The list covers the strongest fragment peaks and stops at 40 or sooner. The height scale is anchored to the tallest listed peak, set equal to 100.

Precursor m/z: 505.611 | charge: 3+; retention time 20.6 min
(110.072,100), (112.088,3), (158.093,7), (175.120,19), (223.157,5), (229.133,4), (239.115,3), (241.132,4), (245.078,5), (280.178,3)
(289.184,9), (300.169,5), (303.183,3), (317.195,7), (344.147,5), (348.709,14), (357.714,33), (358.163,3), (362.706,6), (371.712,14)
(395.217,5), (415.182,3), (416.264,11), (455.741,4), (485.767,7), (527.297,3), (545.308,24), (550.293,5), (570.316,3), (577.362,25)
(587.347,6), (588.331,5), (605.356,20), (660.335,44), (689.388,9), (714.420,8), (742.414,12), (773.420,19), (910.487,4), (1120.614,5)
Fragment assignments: 175.120 y1 +R | 317.195 y3 +AA | 416.264 y4 +V | 545.308 y5 +E | 660.335 y6 +D | 773.420 y7 +I | 910.487 y8 +H | 455.741 y8 2+ | 1120.614 y10 +PI | 689.388 y12 2+ +TR | 239.115 b2 +HT | 395.217 b3 +R | 605.356 b5 +PI | 303.183 b5 2+ | 742.414 b6 +H | 371.712 b6 2+ | 485.767 b8 2+ +ID | 550.293 b9 2+ +E | 158.093 y1-NH3 | 229.133 y2-NH3 | 300.169 y3-NH3 | 527.297 y5-H2O | 587.347 b5-H2O | 588.331 b5-NH3 | 362.706 b6-H2O 2+ | 577.362 a5 | 714.420 a6 | 245.078 internal DE | 344.147 internal DEV | 358.163 internal IDE | 415.182 internal DEVA | 110.072 imm(H) | 112.088 imm(R-NH3)
Candidate sequences: {"HTRPIHIDEVAAR": 0.99}
Chemical formula: C65H107N23O19
Calculated monoisotopic mass: 1513.8114 Da
Backbone bonds with an ion: 10 of 12
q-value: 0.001
Species: Haloferax volcanii
Order not shown by the fragments: P4-I5

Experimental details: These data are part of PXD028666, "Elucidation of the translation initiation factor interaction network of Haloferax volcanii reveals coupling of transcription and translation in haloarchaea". Sample origin: Haloferax volcanii. Digestion enzyme: trypsin. Fragmentation: HCD; instrument: LTQ Orbitrap Velos.